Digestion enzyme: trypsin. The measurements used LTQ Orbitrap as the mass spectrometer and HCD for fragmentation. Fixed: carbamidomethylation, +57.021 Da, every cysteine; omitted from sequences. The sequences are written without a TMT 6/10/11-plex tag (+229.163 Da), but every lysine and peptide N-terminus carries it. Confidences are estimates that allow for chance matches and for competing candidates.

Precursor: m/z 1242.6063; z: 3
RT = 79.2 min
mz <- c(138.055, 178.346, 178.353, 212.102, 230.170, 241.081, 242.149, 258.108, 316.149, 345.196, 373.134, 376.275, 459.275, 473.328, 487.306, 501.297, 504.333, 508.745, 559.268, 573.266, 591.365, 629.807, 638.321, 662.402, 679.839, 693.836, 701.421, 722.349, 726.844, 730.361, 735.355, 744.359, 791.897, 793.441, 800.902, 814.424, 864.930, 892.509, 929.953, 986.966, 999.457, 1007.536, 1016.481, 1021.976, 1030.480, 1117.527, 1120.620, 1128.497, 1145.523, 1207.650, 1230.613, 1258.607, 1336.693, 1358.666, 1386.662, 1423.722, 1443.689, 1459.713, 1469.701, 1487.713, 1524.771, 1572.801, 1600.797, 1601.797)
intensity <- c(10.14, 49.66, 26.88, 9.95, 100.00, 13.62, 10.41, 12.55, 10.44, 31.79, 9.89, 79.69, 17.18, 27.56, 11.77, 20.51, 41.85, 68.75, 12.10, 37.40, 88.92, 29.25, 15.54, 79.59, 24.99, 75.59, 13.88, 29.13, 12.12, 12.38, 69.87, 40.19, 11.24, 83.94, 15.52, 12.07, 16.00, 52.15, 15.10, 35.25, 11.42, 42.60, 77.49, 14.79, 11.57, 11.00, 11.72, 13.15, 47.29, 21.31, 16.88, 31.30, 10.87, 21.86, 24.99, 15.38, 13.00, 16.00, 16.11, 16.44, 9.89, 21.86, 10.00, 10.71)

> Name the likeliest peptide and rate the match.
DRPSESDELQTIQEDSAATSESLDVMASQK - 0.99

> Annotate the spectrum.
mz,ion
230.170,tag ion
242.149,b2-18^2
258.108,internal QE
316.149,internal SLD
345.196,b1
373.134,internal QED
376.275,y1
487.306,y2-17
501.297,b2
504.333,y2
508.745,b7^2
573.266,b8^2
591.365,y3
629.807,b9^2
662.402,y4
693.836,b10^2
735.355,b11-18^2
744.359,b11^2
791.897,b12-18^2
793.441,y5
800.902,b12^2
814.424,b5
864.930,b13^2
892.509,y6
986.966,b15^2
999.457,b7-17
1007.536,y7
1016.481,b7
1021.976,b16-17^2
1030.480,b16^2
1117.527,a8
1120.620,y8
1128.497,b8-17
1145.523,b8
1207.650,y9
1230.613,a9
1258.607,b9
1336.693,y10
1358.666,a10
1386.662,b10
1423.722,y11
1459.713,a11
1469.701,b11-18
1487.713,b11
1524.771,y12
1572.801,a12
1600.797,b12
1601.797,b12+i

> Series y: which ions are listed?
y1, y2, y3, y4, y5, y6, y7, y8, y9, y10, y11 and y12.